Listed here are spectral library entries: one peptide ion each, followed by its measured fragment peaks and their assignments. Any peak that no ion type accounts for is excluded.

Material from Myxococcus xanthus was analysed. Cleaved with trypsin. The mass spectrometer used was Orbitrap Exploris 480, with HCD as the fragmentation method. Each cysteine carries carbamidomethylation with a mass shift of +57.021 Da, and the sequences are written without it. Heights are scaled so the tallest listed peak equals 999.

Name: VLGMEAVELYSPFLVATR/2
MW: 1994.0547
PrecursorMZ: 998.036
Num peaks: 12
270.182 348 b3
347.205 166 y3
601.306 241 b6
803.484 386 y7
829.418 171 b8
890.508 755 y8
1053.576 738 y9
1166.642 489 y10
1295.696 999 y11
1394.780 382 y12
1465.833 252 y13
1594.836 135 y14
P(correct): 0.99

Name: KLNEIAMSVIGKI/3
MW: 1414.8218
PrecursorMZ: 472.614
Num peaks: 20
260.198 285 y2
299.208 233 y3-H2O
317.218 668 y3
357.178 188 int(LNE)
428.218 91 int(NEIA)
430.301 999 y4
467.256 102 b4-H2O
485.272 572 b4
529.374 184 y5
598.358 373 b5
599.371 116 y6-NH3
616.407 419 y6
641.402 148 a6
652.372 222 b6-NH3
669.396 861 b6
747.449 246 y7
800.447 260 b7
869.455 226 b8-H2O
887.465 176 b8
968.540 99 b9-H2O
P(correct): 0.99

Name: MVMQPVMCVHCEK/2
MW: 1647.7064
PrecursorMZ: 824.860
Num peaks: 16
362.157 111 b3
436.183 46 y3
490.211 66 b4
573.247 132 y4
580.256 207 y9++
635.279 114 y10-H2O++
635.772 163 y10-NH3++
709.796 46 y11++
832.346 102 y6
963.381 124 y7
1062.433 54 y8
1141.466 45 y9-H2O
1159.506 999 y9
1270.542 75 y10-NH3
1287.544 47 y10
1418.595 91 y11
P(correct): 0.99

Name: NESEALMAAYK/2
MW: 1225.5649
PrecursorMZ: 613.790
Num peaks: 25
270.108 30 int(SEA-H2O)
274.122 39 int(MAA)
288.119 84 int(SEA)
292.165 24 y2-H2O
310.176 217 y2
313.114 97 b3-H2O
314.097 46 b3-NH3
316.168 37 int(ALM)
331.125 80 b3
381.213 207 y3
387.208 41 int(ALMA)
401.204 39 int(SEAL)
442.156 51 b4-H2O
452.251 263 y4
531.205 24 b5
583.291 338 y5
604.783 39 p-H2O++
605.284 44 p-H2O++ isotope
696.376 281 y6
767.412 411 y7
878.441 45 y8-H2O
896.454 319 y8
965.471 63 y9-H2O
983.486 999 y9
1094.510 28 y10-H2O
P(correct): 0.99

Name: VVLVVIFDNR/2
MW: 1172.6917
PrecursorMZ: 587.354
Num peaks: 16
261.159 45 int(IF)
272.136 33 y2-NH3
289.162 360 y2
312.228 602 b3
382.210 29 y6++
383.301 73 a4
404.189 52 y3
411.297 239 b4
425.309 22 int(LVVI)
510.368 40 b5
551.256 261 y4
664.341 553 y5
763.409 999 y6
862.476 548 y7
975.562 705 y8
1074.625 59 y9
P(correct): 0.99